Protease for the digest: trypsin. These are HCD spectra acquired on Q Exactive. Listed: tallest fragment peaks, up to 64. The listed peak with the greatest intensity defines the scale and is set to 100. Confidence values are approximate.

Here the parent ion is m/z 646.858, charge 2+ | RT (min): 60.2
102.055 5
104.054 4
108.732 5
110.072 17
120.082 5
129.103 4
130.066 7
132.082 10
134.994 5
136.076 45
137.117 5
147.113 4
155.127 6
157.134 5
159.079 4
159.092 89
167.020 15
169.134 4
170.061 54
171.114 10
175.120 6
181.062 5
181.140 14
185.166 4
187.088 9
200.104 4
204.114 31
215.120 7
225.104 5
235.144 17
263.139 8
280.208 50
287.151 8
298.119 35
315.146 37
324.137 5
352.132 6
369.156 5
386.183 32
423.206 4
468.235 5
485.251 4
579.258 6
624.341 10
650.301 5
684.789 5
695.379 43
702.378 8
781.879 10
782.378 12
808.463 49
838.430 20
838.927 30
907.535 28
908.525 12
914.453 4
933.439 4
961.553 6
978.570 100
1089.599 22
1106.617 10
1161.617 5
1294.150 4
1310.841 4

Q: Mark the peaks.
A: y9 978.570, imm. W 159.092, y2 280.208, y7 808.463, y6 695.379, b2 315.146, b2-NH3 298.119, b3 386.183, y8 907.535, y10-NH3 1089.599, y1 181.140, AV internal 171.114, y5 624.341, a2 287.151, b3-NH3 369.156, QA internal 200.104, b4 485.251

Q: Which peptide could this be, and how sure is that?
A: WQAVLAQTDVR[+6.0201]
Posterior probability: 99%